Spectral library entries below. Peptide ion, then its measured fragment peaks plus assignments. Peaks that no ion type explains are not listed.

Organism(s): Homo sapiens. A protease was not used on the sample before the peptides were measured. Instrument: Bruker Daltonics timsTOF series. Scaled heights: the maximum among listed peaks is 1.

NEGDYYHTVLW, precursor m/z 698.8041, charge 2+
301.113=0.078 [b(3)]
318.175=0.367 [y(2)]
399.117=0.106 [b(4)-NH3]
416.136=0.155 [b(4)]
561.183=0.053 [b(5)-H2O]
596.760=0.043 [b(10)++]
655.356=0.197 [y(5)]
725.249=0.043 [b(6)-NH3]
851.322=0.039 [a(7)]
879.315=0.096 [b(7)]
952.361=0.060 [a(8)]
963.350=0.089 [b(8)-NH3]
980.369=0.287 [b(8)]
981.473=0.213 [y(7)]
1051.435=0.200 [a(9)]
1061.412=0.450 [b(9)-H2O]
1079.440=0.715 [b(9)]
1096.513=0.090 [y(8)]
1135.512=0.090 [y(9)-H2O]
1153.525=1.000 [y(9)]
1174.494=0.061 [b(10)-H2O]
1175.508=0.243 [b(10)-NH3]
1192.518=0.641 [b(10)]
1282.558=0.064 [y(10)]
Confidence: 99%

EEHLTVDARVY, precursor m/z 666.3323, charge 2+
378.134=0.039 [b(3)-H2O]
396.140=0.063 [b(3)]
437.247=0.034 [y(3)]
491.225=0.025 [b(4)-H2O]
508.285=0.083 [y(4)]
509.230=0.030 [b(4)]
517.760=0.014 [b(9)-NH3++]
526.242=0.021 [b(9)++]
593.305=0.054 [y(10)-NH3++]
601.808=0.020 [y(10)++]
610.275=0.037 [b(5)]
623.310=0.068 [y(5)]
691.337=0.021 [b(6)-H2O]
709.353=0.015 [b(6)]
722.376=0.046 [y(6)]
806.367=0.024 [b(7)-H2O]
823.429=0.262 [y(7)]
936.492=0.048 [y(8)]
1073.575=0.083 [y(9)]
1331.644=1.000 [precursor]
Confidence: 99%